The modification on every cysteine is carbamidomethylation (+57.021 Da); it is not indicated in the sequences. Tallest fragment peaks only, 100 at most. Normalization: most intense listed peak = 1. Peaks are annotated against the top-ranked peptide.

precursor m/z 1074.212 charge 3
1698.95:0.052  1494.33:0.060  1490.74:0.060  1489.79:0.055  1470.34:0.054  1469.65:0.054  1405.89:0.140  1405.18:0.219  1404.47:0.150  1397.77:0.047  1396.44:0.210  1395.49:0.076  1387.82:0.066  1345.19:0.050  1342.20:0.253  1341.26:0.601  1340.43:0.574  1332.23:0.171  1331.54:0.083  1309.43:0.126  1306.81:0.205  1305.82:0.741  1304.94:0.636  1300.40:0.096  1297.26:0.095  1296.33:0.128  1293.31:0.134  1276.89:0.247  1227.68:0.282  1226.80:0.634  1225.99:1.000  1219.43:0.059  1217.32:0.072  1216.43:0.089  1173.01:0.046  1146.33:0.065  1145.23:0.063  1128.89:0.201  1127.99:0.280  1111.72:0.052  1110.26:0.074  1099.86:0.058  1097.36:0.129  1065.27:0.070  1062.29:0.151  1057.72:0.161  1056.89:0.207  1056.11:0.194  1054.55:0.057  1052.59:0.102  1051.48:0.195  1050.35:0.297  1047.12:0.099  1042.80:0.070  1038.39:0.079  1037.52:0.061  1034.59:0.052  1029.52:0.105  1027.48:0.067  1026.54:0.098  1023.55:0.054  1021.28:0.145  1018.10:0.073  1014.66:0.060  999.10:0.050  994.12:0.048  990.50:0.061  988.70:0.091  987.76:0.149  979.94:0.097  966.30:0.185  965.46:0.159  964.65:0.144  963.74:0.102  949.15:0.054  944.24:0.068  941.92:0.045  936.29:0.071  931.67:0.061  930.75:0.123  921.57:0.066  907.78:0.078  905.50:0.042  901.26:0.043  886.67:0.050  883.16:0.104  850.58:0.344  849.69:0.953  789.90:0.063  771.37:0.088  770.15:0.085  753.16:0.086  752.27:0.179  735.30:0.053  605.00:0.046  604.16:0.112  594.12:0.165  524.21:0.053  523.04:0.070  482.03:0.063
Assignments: 1225.99 (y26++), 849.69 (y18++), 1304.94 (y28++), 1340.43 (y29++), 1050.35 (y10), 1127.99 (y24++), 1276.89 (y27++), 1405.18 (y30++), 1051.48 (y10 M+1), 966.30 (b10), 752.27 (b8-H2O or y24+++), 1309.43 (b28++), 604.16 (y6), 963.74 (y20++), 1216.43 (b26++), 770.15 (b8), 1490.74 (y16), 1494.33 (b32++), 1489.79 (y32++), 1023.55 (b11), 605.00 (y6 M+1)
Rank 1: ELGLQAGTPVGASLIDAHAGGVGVMESVPASDSK [98%]
Modified residues: none
Elemental formula: C137H226N38O49S
Calculated monoisotopic mass: 3219.6082 Da
Bond coverage: 15 of 33

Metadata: Protein cleavage by trypsin. Fragmented using CID. Fragment tolerance: 0.5 m/z.